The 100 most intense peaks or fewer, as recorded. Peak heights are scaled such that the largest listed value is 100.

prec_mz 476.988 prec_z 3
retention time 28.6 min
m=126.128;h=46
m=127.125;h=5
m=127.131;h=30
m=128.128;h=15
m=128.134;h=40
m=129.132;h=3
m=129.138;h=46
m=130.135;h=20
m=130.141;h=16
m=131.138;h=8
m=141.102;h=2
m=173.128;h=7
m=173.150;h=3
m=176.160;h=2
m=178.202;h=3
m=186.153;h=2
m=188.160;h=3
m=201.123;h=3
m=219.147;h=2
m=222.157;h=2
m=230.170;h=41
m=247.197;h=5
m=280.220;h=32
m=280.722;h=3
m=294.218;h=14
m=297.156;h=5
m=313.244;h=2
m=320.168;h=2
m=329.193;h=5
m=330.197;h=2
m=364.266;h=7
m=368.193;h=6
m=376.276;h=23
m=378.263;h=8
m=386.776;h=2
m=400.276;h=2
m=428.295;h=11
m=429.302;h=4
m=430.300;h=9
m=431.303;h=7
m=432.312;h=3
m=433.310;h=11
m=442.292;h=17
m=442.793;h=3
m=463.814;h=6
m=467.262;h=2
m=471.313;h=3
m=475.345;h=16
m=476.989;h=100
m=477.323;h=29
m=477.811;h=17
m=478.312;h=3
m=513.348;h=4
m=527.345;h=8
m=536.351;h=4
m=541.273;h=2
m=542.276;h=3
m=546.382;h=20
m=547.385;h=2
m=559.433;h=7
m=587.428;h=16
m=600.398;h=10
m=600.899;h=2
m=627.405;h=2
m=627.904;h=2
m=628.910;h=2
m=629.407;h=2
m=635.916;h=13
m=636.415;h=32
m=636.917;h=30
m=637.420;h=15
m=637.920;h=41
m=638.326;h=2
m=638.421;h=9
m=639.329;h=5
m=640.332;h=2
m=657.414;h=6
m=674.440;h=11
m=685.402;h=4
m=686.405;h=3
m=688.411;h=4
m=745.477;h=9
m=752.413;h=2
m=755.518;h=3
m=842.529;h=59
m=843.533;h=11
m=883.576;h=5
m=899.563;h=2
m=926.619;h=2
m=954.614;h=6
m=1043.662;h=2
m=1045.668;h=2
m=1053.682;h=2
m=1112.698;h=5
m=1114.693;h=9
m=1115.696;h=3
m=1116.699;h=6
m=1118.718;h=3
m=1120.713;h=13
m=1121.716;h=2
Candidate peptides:
1) (tmt)-K(tmt)PAQAVK(tmt) - 0.99
PTMs: a TMT 6/10/11-plex tag on the N-terminus, a TMT 6/10/11-plex tag on K1 and a TMT 6/10/11-plex tag on K7 | Monoisotopic mass: 1427.9433 Da | Matched intensity: 62% | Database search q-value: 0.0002 | Protein: Protein transport protein Sec16A (Sec16a, E9QAT4) | Residues: 2110-2116 | Order not shown by the fragments: none
Ion assignments: 476.989 parent+++, 842.529 y6, 126.128 tag reporter, 129.138 tag reporter, 230.170 intact tag, 128.134 tag reporter, 127.131 tag reporter, 477.323 parent+++ isotope, 376.276 y1, 130.135 tag reporter, 546.382 y3, 442.292 b4++, 587.428 b1, 130.141 tag reporter, 475.345 y2, 128.128 tag reporter, 294.218 b1++, 674.440 y4, 843.533 y6 isotope, 745.477 y5, 131.138 tag reporter, 527.345 b6++, 378.263 b3++, 559.433 a1, 657.414 y4-NH3, 954.614 b5, 368.193 internal-PAQA, 297.156 internal-PAQ, 883.576 b4, 127.125 tag reporter, 129.132 tag reporter, 471.313 parent-NH3+++, 442.793 b4++ isotope, 755.518 b3, 1053.682 b6, 547.385 y3 isotope, 467.262 internal-PAQAV, 926.619 a5

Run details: Species of origin: Mus musculus. The sample: run type: fraction series; material: liver; genotype: Hlcs floxed; time: 24 h fasted; tmt mix: eGFP-injected control and iCre-injected Hlcs liver knockout; fraction: 12. Protein cleavage by trypsin. Which instrument and fragmentation? Orbitrap Fusion Lumos and HCD.